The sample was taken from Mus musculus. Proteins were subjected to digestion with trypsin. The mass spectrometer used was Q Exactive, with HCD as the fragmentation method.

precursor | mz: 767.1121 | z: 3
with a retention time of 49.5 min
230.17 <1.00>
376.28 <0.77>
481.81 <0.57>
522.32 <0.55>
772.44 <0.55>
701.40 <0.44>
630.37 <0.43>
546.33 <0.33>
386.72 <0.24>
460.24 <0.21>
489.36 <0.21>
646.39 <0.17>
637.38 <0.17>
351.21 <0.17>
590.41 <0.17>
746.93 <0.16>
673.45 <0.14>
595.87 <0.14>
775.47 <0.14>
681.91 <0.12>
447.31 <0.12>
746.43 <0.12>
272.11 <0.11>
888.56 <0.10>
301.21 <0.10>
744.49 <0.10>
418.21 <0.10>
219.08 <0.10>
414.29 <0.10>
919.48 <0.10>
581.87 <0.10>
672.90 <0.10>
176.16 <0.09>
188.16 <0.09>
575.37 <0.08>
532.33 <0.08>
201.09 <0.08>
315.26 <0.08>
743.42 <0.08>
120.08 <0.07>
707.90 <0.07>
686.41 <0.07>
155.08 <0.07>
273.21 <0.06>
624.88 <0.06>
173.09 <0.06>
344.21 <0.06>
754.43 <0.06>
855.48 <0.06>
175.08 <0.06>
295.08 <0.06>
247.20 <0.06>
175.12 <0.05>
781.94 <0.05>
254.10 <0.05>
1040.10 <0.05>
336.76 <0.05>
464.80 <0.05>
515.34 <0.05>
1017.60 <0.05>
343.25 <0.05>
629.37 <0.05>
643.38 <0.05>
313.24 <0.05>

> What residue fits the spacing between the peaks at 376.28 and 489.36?
Measured gap 113.08 versus residue mass 113.08: a match to leucine or isoleucine (L/I).

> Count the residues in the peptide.
Peptide length = 14 residues.

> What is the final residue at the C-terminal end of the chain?
That is lysine (K).

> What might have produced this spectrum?
(tmt)-IK(tmt)FDEVTAEAM(ox)TLK(tmt)
Certainty: 0.99
Could also be: none found

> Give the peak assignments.
F immonium (120.08), tag ion (230.17), a1 (315.26), b1 (343.25), y1 (376.28), b4++ (481.81), y2 (489.36), b5++ (546.33), y3 (590.41), b6++ (595.87), b7-H2O++ (637.38), b7++ (646.39), b8-H2O++ (672.90), y4-CH4SO (673.45), b8++ (681.91), y5-CH4SO (744.49), b9++ (746.43), b9++ iso1 (746.93), b10++ (781.94)

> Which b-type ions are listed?
b1, b4, b5, b6, b7, b8, b9 and b10.

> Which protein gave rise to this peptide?
Titin (Ttn, A2ASS6), residues 21872 to 21885.

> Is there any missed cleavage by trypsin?
The count is 1, after K2.

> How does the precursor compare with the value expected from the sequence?
Computed m/z 767.1111, giving +1.4 ppm error.